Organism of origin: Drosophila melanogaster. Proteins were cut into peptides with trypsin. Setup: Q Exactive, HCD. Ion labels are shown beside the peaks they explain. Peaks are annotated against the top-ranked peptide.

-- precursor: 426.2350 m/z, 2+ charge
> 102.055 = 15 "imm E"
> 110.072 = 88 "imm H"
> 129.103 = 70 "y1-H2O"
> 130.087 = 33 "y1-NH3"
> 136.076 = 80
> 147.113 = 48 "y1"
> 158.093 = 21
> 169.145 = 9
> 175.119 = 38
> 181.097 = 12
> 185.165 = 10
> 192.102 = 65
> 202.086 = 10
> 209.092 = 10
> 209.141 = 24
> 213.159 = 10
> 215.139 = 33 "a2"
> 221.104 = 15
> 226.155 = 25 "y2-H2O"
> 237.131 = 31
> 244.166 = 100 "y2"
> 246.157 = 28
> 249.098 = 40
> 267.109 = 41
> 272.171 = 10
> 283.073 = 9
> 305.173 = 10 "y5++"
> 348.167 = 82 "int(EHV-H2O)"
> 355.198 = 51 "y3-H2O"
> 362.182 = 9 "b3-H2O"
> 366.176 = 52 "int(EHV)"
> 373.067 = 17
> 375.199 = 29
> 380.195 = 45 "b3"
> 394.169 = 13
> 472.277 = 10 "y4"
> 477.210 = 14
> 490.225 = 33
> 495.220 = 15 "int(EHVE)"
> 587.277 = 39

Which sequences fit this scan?
IEHVEPK
Reliability: fairly high

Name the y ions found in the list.
y1, y2, y4 and y5.

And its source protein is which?
Acyl-CoA synthetase short-chain family member 3, mitochondrial (Dmel\CG6432, Q9VC92), residues 177 to 183.

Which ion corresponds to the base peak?
m/z 244.166 represents y2, namely the last 2 residues (PK), charge 1+.

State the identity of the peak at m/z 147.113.
You are looking at y1 at m/z 147.113, which corresponds to the last residue (K), charge 1+.